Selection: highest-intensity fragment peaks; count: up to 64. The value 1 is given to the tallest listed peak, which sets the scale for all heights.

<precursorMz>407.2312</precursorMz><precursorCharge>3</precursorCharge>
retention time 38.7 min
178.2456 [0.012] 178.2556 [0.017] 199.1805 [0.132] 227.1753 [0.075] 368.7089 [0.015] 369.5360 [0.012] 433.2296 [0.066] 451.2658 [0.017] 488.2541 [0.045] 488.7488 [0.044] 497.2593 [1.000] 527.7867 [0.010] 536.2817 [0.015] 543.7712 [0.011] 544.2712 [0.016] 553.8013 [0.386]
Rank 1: ILQEREYRL - 99%
PTMs: none
Elemental formula: C54H90N16O16
Monoisotopic mass: 1218.6721 Da
Mass error: -0.2 ppm
Matched intensity: 96%
Bond coverage: 5 of 8
Neutral mass: 1218.672 Da
Peak assignments: a2 (199.1805); b2 (227.1753); y5++ (368.7089); y8+++ (369.5360); y6++ (433.2296); y3 (451.2658); y7-H2O++ (488.2541); y7-NH3++ (488.7488); y7++ (497.2593); b8-NH3++ (536.2817); y8++ (553.8013)

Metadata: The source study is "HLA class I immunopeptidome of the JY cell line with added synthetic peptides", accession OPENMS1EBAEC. The sample was prepared from Homo sapiens. Sample details: strain: JY cell line. Sample preparation did not include digestion with a protease. Precursors were fragmented using CID.